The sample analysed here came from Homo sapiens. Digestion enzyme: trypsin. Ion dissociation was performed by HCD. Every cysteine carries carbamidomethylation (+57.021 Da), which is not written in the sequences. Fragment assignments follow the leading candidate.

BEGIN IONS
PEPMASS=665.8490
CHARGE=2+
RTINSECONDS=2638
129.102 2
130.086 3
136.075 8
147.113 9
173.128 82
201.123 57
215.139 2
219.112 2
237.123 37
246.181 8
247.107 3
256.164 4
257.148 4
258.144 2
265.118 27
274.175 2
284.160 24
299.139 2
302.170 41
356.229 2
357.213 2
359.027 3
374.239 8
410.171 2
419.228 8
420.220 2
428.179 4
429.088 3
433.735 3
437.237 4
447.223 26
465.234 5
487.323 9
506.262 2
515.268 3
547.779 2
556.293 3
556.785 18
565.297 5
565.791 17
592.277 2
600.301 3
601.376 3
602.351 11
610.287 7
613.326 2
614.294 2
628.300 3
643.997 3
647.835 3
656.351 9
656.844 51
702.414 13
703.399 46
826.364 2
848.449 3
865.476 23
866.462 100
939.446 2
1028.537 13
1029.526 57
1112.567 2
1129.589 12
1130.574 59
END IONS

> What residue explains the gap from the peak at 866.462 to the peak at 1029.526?
The interval measures 163.064 and matches tyrosine (Y), residue mass 163.063.

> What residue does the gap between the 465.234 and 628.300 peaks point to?
Difference 163.066, in line with tyrosine (Y) (residue mass 163.063).

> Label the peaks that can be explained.
147.11: y1, 246.18: y2, 374.24: y3, 487.32: y4, 602.35: y5, 703.40: y6, 866.46: y7, 433.74: y7^2+, 1029.53: y8, 515.27: y8^2+, 1130.57: y9, 565.79: y9^2+, 201.12: b2, 302.17: b3, 465.23: b4, 628.30: b5, 129.10: y1-18, 130.09: y1-17, 356.23: y3-18, 357.21: y3-17, 848.45: y7-18, 506.26: y8-18^2+, 1112.57: y9-18, 556.79: y9-18^2+, 613.33: y10-18^2+, 284.16: b3-18, 447.22: b4-18, 610.29: b5-18, 826.36: b7-18, 939.45: b8-18, 173.13: a2, 274.18: a3, 437.24: a4, 600.30: a5, 656.84: precursor-18^2+, 215.14: int LT, 237.12: int TY-28, 247.11: int TY-18, 265.12: int TY, 410.17: int TYY-18, 428.18: int TYY, 136.08: Imm-Y

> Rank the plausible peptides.
SLTYYTN[+0.9840]LQVK
Reliability: 0.99
Competing matches: none in contention

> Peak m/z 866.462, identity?
m/z 866.462, ion y7, the last 7 residues (YTNLQVK), charge 1+.

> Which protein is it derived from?
Mechanosensitive cation channel TMEM63A (TMEM63A, O94886), residues 282 to 292.